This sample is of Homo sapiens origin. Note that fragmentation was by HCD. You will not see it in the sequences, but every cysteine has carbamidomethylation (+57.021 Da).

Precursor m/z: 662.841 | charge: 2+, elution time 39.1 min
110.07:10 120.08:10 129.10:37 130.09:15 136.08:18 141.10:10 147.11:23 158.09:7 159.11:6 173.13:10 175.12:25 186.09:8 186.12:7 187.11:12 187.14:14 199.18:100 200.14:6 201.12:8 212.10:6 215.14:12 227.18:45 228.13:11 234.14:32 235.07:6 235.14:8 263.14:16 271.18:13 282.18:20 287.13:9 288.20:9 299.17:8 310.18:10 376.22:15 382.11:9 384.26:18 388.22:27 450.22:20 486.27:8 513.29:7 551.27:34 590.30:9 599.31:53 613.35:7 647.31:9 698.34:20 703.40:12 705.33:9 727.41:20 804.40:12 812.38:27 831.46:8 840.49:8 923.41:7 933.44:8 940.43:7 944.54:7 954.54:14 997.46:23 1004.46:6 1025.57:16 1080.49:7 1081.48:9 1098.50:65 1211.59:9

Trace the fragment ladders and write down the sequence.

Precursor m/z 662.841, charge 2+, neutral mass 1323.667 Da.

y ladder, starting at 19.018 for water plus a proton, read from the C-terminus:
y1 147.11: +128.09 = K
y2 234.14: +87.03 = S
y4 450.22: +216.08 = possibly D + T, or E + S (order not shown)
y5 551.27: +101.05 = T
y6 698.34: +147.07 = F
y7 812.38: +114.04 = N
y8 940.43: +128.05 = Q
y9 997.46: +57.03 = G
y10 1098.50: +101.04 = T
y11 1211.59: +113.09 = L/I
From the end of the y ladder to the whole peptide (MH+): 113.08 = L/I

Result: LLTGQNFT<216.08>SK, incomplete where a mass is shown. L stands for leucine or isoleucine, which have the same mass.

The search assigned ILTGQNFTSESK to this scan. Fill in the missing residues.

The gap of 216.08 is SE, calculated 216.075.
Its calculated mass is 1323.667 Da, and the precursor gives 1323.667.

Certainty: 99%
Labelled peaks:
ion	m/z
y1+	147.11
y2+	234.14
y4+	450.22
y5+	551.27
y6+	698.34
y7+	812.38
y8+	940.43
y9+	997.46
y10+	1098.50
y11+	1211.59
b2+	227.18
y1-H2O+	129.10
y1-NH3+	130.09
y8-NH3+	923.41
y10-H2O+	1080.49
y10-NH3+	1081.48
a2+	199.18
internal GQ-CO	158.09
internal GQ	186.09
internal LT-CO	187.14
internal LT	215.14
internal TGQ	287.13
immonium F	120.08